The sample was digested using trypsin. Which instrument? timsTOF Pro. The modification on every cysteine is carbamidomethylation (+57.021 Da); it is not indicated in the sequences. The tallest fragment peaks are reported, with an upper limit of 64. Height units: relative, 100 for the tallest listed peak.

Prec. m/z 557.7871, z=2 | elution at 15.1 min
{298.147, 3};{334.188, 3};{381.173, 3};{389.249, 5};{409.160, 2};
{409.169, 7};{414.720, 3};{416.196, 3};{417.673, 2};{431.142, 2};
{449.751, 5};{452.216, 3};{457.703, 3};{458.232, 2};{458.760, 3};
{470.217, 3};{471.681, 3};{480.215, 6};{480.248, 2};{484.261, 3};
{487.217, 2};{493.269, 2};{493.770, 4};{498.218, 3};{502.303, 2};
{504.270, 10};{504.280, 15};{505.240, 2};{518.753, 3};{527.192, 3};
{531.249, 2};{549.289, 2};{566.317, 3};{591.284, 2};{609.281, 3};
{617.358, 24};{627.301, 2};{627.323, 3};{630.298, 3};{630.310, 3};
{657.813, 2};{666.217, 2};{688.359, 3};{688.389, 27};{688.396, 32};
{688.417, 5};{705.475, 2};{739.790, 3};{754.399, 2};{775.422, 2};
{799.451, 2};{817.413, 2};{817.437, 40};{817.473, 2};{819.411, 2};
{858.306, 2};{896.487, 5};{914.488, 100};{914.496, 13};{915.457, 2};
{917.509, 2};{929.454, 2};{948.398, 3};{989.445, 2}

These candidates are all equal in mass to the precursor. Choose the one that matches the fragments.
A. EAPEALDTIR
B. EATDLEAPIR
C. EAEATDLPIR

A, i.e. EAPEALDTIR.

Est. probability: 99%
Assignments: 389.249: y(3), 504.280: y(4), 617.358: y(5), 688.396: y(6), 817.437: y(7), 914.496: y(8), 493.269: y(9)^2, 498.218: b(5), 896.487: y(8)-H2O, 484.261: y(9)-H2O^2, 409.169: b(4)-H2O, 480.215: b(5)-H2O, 627.301: int(PEALDT)